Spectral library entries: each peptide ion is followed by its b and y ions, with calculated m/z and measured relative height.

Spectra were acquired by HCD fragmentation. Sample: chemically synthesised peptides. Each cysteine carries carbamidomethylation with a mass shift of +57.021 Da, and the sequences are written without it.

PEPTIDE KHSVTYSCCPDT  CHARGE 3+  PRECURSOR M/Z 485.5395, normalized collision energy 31
[1123.466,8] = b9,[963.435,27] = b8,[803.405,26] = b7
[716.373,22] = b6,[562.237,8] = b9^2,[553.309,28] = b5
[482.221,19] = b8^2,[452.262,21] = b4,[402.206,19] = b7^2
[358.690,11] = b6^2,[353.193,13] = b3,[332.145,23] = y3
[266.161,23] = b2,[235.092,9] = y2,[120.066,100] = y1

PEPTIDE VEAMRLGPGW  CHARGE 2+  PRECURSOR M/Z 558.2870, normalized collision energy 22
[1016.498,17] = y9,[911.477,11] = b9,[887.456,100] = y8
[816.419,17] = y7,[757.403,19] = b7,[700.381,13] = b6
[685.378,10] = y6,[587.297,9] = b5,[529.277,7] = y5
[508.753,7] = y9^2,[456.242,4] = b9^2,[444.231,7] = y8^2
[431.196,2] = b4,[427.731,2] = b8^2,[416.193,11] = y4
[359.171,21] = y3,[300.155,10] = b3,[229.118,56] = b2
[205.097,9] = y1

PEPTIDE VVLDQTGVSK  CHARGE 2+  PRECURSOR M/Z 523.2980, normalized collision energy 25
[946.520,6] = y9,[847.452,100] = y8,[734.368,25] = y7
[619.341,7] = y6,[491.282,4] = y5,[473.764,4] = y9^2
[427.255,2] = b4,[424.230,13] = y8^2,[390.235,2] = y4
[312.228,4] = b3,[234.145,4] = y2,[199.144,46] = b2
[147.113,2] = y1

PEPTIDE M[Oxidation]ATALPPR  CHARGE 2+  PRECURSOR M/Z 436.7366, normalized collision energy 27
[725.430,18] = y7,[654.393,64] = y6,[553.346,52] = y5
[482.309,27] = y4,[391.165,9] = b4,[369.224,100] = y3
[320.127,10] = b3,[272.172,6] = y2,[219.080,58] = b2
[175.119,15] = y1

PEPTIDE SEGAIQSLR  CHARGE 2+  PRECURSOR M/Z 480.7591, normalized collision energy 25
[744.436,100] = y7,[687.415,9] = y6,[616.378,32] = y5
[503.294,35] = y4,[458.225,5] = b5,[437.243,2] = y8^2
[375.235,13] = y3,[372.722,4] = y7^2,[345.140,17] = b4
[308.692,4] = y5^2,[288.203,2] = y2,[274.103,17] = b3
[217.082,41] = b2,[175.119,3] = y1

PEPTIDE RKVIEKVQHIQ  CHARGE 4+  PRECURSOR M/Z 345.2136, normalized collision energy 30
[981.620,2] = b8,[881.484,2] = y7,[853.562,2] = b7
[754.493,2] = b6,[752.441,4] = y6,[626.398,12] = b5
[624.346,7] = y5,[559.843,100] = b9^2,[525.278,3] = y4
[497.788,4] = y8^2,[497.356,6] = b4,[491.314,4] = b8^2
[441.246,5] = y7^2,[427.285,5] = b7^2,[411.259,6] = b10^3
[397.219,9] = y3,[384.272,21] = b3,[377.750,5] = b6^2
[376.724,7] = y6^2,[373.565,57] = b9^3,[327.878,1] = b8^3
[313.703,3] = b5^2,[285.203,32] = b2,[260.160,10] = y2
[249.182,7] = b4^2,[192.640,9] = b3^2,[147.076,63] = y1
[143.105,3] = b2^2

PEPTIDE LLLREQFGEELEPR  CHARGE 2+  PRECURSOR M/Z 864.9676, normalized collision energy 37
[1457.763,32] = b12,[1328.721,7] = b11,[1233.575,10] = y10
[1215.637,27] = b10,[1104.532,6] = y9,[1086.594,14] = b9
[976.473,8] = y8,[957.552,3] = b8,[900.530,4] = b7
[829.405,12] = y7,[753.462,3] = b6,[751.884,3] = y12^2
[695.341,3] = y11^2,[643.341,9] = y5,[625.403,3] = b5
[514.298,12] = y4,[496.361,5] = b4,[272.172,100] = y2
[227.175,16] = b2,[175.119,18] = y1

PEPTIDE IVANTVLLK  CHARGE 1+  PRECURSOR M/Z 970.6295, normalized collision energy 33
[857.545,6] = y8,[824.524,2] = b8,[758.477,31] = y7
[711.440,19] = b7,[687.440,17] = y6,[598.356,56] = b6
[573.397,21] = y5,[499.287,100] = b5,[472.349,37] = y4
[398.240,20] = b4,[373.281,55] = y3,[284.197,23] = b3
[260.197,31] = y2,[213.160,54] = b2,[147.113,23] = y1

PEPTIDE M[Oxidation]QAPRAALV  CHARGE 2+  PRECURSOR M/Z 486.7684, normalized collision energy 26
[855.451,39] = b8,[825.494,8] = y8,[742.366,44] = b7
[697.436,70] = y7,[626.398,100] = y6,[428.229,33] = b8^2
[371.687,41] = b7^2,[347.138,33] = b3,[276.101,41] = b2
[231.170,21] = y2,[118.086,22] = y1

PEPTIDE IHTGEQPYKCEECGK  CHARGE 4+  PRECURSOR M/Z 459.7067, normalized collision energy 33
[1073.439,15] = y8,[910.376,38] = y7,[782.281,58] = y6
[666.321,6] = b6,[622.250,14] = y5,[585.750,100] = y9^2
[538.262,50] = b5,[529.226,3] = y13^3,[493.208,15] = y4
[455.691,29] = y7^2,[409.219,18] = b4,[391.644,2] = y6^2
[390.835,22] = y9^3,[364.165,37] = y3,[352.198,17] = b3
[333.664,2] = b6^2,[269.635,14] = b5^2,[251.150,78] = b2
[204.134,20] = y2,[147.113,13] = y1

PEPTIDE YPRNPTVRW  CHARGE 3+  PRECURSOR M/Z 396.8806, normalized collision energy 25
[772.410,1] = y6,[658.367,3] = y5,[561.314,5] = y4
[531.267,9] = b4,[513.286,100] = y8^2,[492.772,1] = b8^2
[464.759,8] = y7^2,[460.267,14] = y3,[365.188,1] = b6^2
[361.198,2] = y2,[329.687,8] = y5^2,[266.137,1] = b4^2